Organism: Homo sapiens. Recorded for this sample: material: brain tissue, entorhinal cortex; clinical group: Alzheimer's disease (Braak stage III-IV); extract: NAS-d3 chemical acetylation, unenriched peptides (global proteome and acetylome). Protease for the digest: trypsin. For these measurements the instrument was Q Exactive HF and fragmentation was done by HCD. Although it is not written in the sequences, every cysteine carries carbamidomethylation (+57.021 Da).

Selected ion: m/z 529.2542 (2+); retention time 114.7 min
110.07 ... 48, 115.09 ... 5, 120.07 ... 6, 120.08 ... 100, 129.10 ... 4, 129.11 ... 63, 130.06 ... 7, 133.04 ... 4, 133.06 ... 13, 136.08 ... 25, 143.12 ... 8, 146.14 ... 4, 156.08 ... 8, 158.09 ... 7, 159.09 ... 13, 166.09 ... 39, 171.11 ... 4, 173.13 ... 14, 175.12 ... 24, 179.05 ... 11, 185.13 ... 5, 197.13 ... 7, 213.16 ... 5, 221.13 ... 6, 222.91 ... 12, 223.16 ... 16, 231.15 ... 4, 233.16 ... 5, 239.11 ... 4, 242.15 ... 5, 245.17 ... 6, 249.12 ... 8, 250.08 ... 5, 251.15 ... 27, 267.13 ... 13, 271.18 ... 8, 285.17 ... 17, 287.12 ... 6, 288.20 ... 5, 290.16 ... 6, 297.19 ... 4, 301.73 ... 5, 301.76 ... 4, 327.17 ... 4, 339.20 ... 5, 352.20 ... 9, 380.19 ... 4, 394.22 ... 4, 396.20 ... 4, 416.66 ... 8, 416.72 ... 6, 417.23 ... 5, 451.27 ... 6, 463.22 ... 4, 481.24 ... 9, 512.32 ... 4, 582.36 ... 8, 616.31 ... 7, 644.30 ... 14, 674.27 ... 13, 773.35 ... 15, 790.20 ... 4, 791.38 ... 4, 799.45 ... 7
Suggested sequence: HLTEYFTF (confidence 0.98)
Chemical formula: C52H68N10O14 | Calculated mass: 1056.4916 Da | Matched intensity: 44% | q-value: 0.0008 | Order taken from the database: H1-L2
Peak labels:
110.07 ... 48 = imm(H), 115.09 ... 5 = ?, 120.07 ... 6 = ?, 120.08 ... 100 = imm(F), 129.10 ... 4 = ?, 129.11 ... 63 = ?, 130.06 ... 7 = ?, 133.04 ... 4 = ?, 133.06 ... 13 = ?, 136.08 ... 25 = imm(Y), 143.12 ... 8 = ?, 146.14 ... 4 = ?, 156.08 ... 8 = ?, 158.09 ... 7 = ?, 159.09 ... 13 = ?, 166.09 ... 39 = y1, 171.11 ... 4 = ?, 173.13 ... 14 = ?, 175.12 ... 24 = ?, 179.05 ... 11 = ?, 185.13 ... 5 = ?, 197.13 ... 7 = ?, 213.16 ... 5 = ?, 221.13 ... 6 = ?, 222.91 ... 12 = ?, 223.16 ... 16 = a2, 231.15 ... 4 = ?, 233.16 ... 5 = ?, 239.11 ... 4 = ?, 242.15 ... 5 = ?, 245.17 ... 6 = ?, 249.12 ... 8 = y2-H2O, 250.08 ... 5 = ?, 251.15 ... 27 = b2, 267.13 ... 13 = y2, 271.18 ... 8 = ?, 285.17 ... 17 = ?, 287.12 ... 6 = ?, 288.20 ... 5 = ?, 290.16 ... 6 = ?, 297.19 ... 4 = ?, 301.73 ... 5 = ?, 301.76 ... 4 = ?, 327.17 ... 4 = ?, 339.20 ... 5 = ?, 352.20 ... 9 = b3, 380.19 ... 4 = ?, 394.22 ... 4 = ?, 396.20 ... 4 = ?, 416.66 ... 8 = ?, 416.72 ... 6 = ?, 417.23 ... 5 = ?, 451.27 ... 6 = ?, 463.22 ... 4 = ?, 481.24 ... 9 = b4, 512.32 ... 4 = ?, 582.36 ... 8 = ?, 616.31 ... 7 = a5, 644.30 ... 14 = b5, 674.27 ... 13 = ?, 773.35 ... 15 = ?, 790.20 ... 4 = ?, 791.38 ... 4 = b6, 799.45 ... 7 = ?